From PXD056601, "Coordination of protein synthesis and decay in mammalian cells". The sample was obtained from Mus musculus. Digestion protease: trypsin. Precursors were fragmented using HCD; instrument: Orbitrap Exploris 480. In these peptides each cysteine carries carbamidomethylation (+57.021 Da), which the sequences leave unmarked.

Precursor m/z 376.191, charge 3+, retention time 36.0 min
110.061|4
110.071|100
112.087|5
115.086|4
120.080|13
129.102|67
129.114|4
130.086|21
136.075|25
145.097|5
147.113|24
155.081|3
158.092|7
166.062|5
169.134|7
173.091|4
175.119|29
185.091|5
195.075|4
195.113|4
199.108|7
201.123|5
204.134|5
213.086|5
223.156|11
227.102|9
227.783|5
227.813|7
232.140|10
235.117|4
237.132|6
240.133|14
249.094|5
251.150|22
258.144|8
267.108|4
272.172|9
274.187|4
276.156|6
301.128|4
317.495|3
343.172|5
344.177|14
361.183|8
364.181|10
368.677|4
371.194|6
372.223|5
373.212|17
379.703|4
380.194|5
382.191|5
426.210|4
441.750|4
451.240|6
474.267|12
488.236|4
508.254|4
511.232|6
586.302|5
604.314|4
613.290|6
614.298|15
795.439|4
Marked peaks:
110.071 H immonium
129.102 y1-H2O
147.113 y1
251.150 b2
130.086 y1-NH3
373.212 y3
223.156 a2
364.181 b3-H2O
258.144 y2-H2O
511.232 b4
276.156 y2
382.191 b3
488.236 y4
426.210 b7++
368.677 b6-H2O++
Candidates:
- HLMEKDPEK 99%
PTMs: none
Molecular formula: C48H79N13O16S
Calculated monoisotopic mass: 1125.5488 Da
Explained intensity: 48%
Bonds covered: 7 of 8
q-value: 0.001
Source protein: Calcium/calmodulin-dependent protein kinase type 1 (Camk1, Q91YS8)
Protein's organism: Mus musculus
Measured neutral mass: 1125.551 Da
Order not shown by the fragments: H1-L2